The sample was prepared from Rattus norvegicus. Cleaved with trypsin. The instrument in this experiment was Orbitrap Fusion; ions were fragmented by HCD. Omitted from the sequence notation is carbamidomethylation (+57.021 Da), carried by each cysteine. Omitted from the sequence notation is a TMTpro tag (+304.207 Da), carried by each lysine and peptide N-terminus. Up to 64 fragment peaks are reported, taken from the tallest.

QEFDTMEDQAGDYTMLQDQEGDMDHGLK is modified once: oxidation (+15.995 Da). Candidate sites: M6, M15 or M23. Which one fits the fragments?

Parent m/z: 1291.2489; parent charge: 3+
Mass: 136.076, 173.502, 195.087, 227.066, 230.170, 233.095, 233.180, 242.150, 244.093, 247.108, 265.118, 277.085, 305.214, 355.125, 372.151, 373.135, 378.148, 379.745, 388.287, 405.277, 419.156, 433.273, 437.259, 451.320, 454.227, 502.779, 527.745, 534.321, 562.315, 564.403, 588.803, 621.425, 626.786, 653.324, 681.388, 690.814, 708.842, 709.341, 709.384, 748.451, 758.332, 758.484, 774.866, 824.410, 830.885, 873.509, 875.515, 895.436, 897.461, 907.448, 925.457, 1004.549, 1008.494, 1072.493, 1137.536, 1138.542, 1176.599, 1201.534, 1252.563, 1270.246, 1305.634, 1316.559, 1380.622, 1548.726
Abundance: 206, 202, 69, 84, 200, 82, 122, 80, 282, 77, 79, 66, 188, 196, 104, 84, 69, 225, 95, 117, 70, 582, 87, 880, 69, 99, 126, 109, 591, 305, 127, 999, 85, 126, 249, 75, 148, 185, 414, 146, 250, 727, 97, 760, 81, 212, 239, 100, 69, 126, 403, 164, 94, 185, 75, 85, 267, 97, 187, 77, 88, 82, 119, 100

Agreement with b6+ at 1072.493, b7+ at 1201.534 and b8+ at 1316.559 is found for M6 but not for M15. The site that agrees with y6+ at 1004.549, b6+ at 1072.493 and y8+ at 1176.599 is M6 and not M23. QEFDTM(ox)EDQAGDYTMLQDQEGDMDHGLK, with M6 as the site.

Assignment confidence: firm, 99%
Peak identities:
ion	m/z
imm Y	136.076
internal-HG	195.087
internal-TM	233.095
internal-LQ	242.150
internal-DQ	244.093
internal-YT-H2O	247.108
internal-YT	265.118
internal-M(ox)E	277.085
cleaved tag	305.214
internal-EDQ-H2O	355.125
internal-QDQ	372.151
internal-EDQ	373.135
y4++	379.745
a1+	405.277
b1+	433.273
y5++	437.259
y1+	451.320
y6++	502.779
a2+	534.321
b2+	562.315
y2+	564.403
y8++	588.803
y3+	621.425
y9++	653.324
a3+	681.388
y10-NH3++	708.842
y10-NH3++ M+1	709.341
b3+	709.384
y4+	758.484
y11++	774.866
b4+	824.410
y5+	873.509
y13++	895.436
a5+	897.461
b5-H2O+	907.448
b5+	925.457
y6+	1004.549
b6-CH4SO+	1008.494
b6+	1072.493
b7-CH4SO+	1137.536
b7-CH4SO+ M+1	1138.542
y8+	1176.599
b7+	1201.534
b8-CH4SO+	1252.563
y9+	1305.634
b8+	1316.559
b9-CH4SO+	1380.622
y11+	1548.726